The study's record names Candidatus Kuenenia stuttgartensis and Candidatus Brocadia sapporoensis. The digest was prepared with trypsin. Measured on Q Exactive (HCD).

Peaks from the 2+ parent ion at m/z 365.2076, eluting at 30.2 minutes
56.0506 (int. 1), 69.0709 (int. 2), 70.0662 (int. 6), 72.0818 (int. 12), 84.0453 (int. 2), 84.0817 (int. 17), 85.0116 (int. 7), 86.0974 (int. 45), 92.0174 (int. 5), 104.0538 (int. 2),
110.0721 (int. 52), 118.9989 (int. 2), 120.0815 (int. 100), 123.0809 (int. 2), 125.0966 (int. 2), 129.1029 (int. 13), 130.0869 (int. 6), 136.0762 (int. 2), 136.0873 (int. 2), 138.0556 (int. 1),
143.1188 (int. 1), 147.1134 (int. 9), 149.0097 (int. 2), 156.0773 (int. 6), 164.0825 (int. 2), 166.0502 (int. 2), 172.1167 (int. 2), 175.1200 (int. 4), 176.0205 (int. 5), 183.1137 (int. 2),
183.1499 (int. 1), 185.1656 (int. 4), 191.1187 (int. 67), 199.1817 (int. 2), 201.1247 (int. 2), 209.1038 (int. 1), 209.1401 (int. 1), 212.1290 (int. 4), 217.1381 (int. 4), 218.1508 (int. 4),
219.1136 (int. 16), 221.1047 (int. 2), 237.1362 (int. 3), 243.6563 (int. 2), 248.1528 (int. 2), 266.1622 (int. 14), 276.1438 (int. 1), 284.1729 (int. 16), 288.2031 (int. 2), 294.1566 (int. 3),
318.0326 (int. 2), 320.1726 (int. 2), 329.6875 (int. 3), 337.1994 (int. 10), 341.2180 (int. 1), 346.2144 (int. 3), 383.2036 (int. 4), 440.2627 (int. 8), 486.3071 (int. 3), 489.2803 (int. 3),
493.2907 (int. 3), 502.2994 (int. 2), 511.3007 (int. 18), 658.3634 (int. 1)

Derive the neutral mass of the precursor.
Multiplying (m/z − 1.00728) by 2 gives a neutral mass of 728.401 Da.

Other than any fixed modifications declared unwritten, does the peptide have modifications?
None to report.

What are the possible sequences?
#1 AFAGVHK | very likely

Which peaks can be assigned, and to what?
- 72.0818: immonium V
- 84.0817: immonium K-NH3
- 110.0721: immonium H
- 120.0815: immonium F
- 129.1029: y1-H2O+
- 130.0869: y1-NH3+
- 147.1134: y1+
- 191.1187: a2+
- 209.1401: int. VH-CO
- 219.1136: b2+
- 237.1362: int. VH
- 266.1622: y2-H2O+
- 284.1729: y2+
- 294.1566: int. GVH
- 329.6875: y6++
- 440.2627: y4+
- 511.3007: y5+
- 658.3634: y6+